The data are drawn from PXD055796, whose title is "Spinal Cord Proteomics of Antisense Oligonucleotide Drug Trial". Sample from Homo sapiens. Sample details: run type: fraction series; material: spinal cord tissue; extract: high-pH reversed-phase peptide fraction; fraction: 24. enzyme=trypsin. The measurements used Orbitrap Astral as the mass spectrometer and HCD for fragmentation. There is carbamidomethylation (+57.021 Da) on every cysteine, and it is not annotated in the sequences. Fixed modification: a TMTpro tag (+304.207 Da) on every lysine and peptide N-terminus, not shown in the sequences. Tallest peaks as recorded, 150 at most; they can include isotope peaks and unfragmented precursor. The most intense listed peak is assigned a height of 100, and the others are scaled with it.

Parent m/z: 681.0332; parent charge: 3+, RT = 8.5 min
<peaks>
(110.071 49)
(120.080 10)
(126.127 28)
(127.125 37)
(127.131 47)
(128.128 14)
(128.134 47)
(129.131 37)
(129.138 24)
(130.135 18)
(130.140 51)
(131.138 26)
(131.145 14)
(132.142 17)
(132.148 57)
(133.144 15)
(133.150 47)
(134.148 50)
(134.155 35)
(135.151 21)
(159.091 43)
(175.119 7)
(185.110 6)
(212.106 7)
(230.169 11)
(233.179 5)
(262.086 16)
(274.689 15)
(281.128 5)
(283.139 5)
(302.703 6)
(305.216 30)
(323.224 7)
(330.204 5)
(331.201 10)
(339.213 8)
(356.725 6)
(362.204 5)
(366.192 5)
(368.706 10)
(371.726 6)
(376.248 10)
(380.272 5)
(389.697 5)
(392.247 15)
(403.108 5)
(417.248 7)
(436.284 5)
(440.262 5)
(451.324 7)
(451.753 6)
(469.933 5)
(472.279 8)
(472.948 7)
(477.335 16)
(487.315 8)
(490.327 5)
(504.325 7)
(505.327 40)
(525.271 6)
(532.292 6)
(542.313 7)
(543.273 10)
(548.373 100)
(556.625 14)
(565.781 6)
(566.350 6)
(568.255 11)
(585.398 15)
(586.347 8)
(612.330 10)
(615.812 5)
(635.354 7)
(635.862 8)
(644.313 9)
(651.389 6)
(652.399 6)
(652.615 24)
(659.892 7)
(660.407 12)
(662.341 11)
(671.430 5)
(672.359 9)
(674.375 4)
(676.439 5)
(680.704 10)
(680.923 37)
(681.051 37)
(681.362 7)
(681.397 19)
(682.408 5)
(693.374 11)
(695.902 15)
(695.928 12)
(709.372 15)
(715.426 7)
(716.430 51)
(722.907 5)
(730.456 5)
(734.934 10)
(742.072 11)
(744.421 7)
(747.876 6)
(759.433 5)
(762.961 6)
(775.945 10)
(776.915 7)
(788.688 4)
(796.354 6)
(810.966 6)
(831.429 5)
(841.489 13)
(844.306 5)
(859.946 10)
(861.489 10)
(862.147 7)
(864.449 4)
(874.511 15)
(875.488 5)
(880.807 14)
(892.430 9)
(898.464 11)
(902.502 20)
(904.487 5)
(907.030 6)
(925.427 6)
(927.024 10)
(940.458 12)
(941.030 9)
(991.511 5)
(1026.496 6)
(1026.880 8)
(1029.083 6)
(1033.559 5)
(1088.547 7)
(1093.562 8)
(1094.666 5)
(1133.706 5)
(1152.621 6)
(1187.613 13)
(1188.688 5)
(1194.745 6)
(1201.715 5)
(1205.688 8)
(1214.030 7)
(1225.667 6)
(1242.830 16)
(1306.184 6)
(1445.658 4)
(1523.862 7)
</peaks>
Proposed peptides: {"SLPNWMNM(ox)AQPK": "moderate, 70%", "SLPNWM(ox)NMAQPK": "very low, 30%"}
The doubt is over which residue is modified.
From protein: Exocyst complex component 4 (EXOC4, Q96A65)
Taxon: Homo sapiens
Labelled peaks for the first candidate: 126.13 [reporter], 127.13 [reporter], 127.13 [reporter], 128.13 [reporter], 128.13 [reporter], 129.13 [reporter], 129.14 [reporter], 130.14 [reporter], 130.14 [reporter], 131.14 [reporter], 131.15 [reporter], 132.14 [reporter], 132.15 [reporter], 133.14 [reporter], 133.15 [reporter], 134.15 [reporter], 134.16 [reporter], 135.15 [reporter], 159.09 [imm(W)], 274.69 [y2^2+], 305.22 [tag ion], 330.20 [y3-NH3^2+], 392.25 [b1], 451.32 [y1], 477.34 [a2], 487.32 [b2-H2O], 505.33 [b2], 548.37 [y2], 676.44 [y3], 716.43 [b4], 730.46 [y4-NH3], 874.51 [a5], 902.50 [b5], 991.51 [y6-NH3], 1033.56 [b6]